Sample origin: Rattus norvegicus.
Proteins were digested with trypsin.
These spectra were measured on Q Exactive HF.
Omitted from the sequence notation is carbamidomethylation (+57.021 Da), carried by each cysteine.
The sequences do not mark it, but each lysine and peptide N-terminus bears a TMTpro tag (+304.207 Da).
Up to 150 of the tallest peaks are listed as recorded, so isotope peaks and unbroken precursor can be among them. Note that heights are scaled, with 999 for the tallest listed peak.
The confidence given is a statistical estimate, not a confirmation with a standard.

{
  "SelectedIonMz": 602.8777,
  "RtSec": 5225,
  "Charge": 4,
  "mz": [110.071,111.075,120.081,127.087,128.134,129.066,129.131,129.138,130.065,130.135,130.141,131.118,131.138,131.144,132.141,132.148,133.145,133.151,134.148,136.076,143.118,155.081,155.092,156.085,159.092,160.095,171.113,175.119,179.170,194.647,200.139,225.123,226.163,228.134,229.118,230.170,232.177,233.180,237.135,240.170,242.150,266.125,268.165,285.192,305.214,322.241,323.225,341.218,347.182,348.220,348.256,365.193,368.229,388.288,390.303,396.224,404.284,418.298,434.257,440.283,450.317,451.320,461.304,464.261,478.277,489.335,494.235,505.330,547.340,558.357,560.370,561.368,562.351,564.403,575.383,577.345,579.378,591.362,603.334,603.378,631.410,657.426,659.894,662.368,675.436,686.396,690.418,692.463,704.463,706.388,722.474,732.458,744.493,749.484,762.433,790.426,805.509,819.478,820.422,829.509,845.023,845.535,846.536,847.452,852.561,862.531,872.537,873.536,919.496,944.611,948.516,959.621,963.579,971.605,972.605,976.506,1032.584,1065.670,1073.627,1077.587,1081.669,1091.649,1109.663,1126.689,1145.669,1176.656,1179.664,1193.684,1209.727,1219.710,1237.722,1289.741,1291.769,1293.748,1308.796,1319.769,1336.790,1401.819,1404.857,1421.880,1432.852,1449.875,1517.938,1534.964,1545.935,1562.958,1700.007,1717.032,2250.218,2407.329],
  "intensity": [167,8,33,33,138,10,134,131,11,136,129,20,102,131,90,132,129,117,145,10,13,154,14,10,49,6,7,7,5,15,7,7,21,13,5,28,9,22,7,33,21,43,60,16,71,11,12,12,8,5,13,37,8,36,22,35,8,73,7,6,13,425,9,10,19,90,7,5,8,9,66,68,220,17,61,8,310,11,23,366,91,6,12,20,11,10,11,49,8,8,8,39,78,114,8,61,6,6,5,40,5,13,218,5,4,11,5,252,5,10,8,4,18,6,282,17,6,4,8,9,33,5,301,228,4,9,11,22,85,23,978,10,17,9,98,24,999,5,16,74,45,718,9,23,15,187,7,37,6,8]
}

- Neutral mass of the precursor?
  Computed: 2407.482 Da. Method: (m/z − 1.00728) × 4.

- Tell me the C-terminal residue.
  Lysine, K.

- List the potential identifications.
    IAAALEVHQVLLPGLQK: 99%

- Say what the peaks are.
  451.320 is y1, 226.163 is y1++, 579.378 is y2, 692.463 is y3, 749.484 is y4, 846.536 is y5, 959.621 is y6, 418.298 is b1, 489.335 is b2, 560.370 is b3, 631.410 is b4, 744.493 is b5, 873.536 is b6, 972.605 is b7, 1109.663 is b8, 1237.722 is b9, 1336.790 is b10, 1449.875 is b11, 1562.958 is b12, 1717.032 is b14, 561.368 is y2-H2O, 562.351 is y2-NH3, 675.436 is y3-NH3, 732.458 is y4-NH3, 829.509 is y5-NH3, 1091.649 is b8-H2O, 1219.710 is b9-H2O, 1319.769 is b10-NH3, 659.894 is b10-H2O++, 1432.852 is b11-NH3, 1545.935 is b12-NH3, 1700.007 is b14-NH3, 390.303 is a1, 944.611 is a7, 1081.669 is a8, 1209.727 is a9, 1308.796 is a10, 1421.880 is a11, 1534.964 is a12, 127.087 is internal-PG-CO, 143.118 is internal-GL-CO, 155.081 is internal-PG, 171.113 is internal-GL, 200.139 is internal-QV-CO, 228.134 is internal-QV, 229.118 is internal-EV, 237.135 is internal-VH, 242.150 is internal-LQ, 266.125 is internal-HQ, 268.165 is internal-LPG, 341.218 is internal-QVL, 365.193 is internal-VHQ, 396.224 is internal-PGLQ, 464.261 is internal-VHQV, 478.277 is internal-HQVL, 494.235 is internal-EVHQ, 110.071 is immonium H, 305.214 is intact tag, 128.134 is reporter, 129.131 is reporter, 129.138 is reporter, 130.135 is reporter, 130.141 is reporter, 131.138 is reporter, 131.144 is reporter, 132.141 is reporter, 132.148 is reporter, 133.145 is reporter, 133.151 is reporter, 134.148 is reporter, 111.075 is immonium H isotope, 156.085 is internal-PG isotope

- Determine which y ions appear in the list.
  y1, y2, y3, y4, y5 and y6.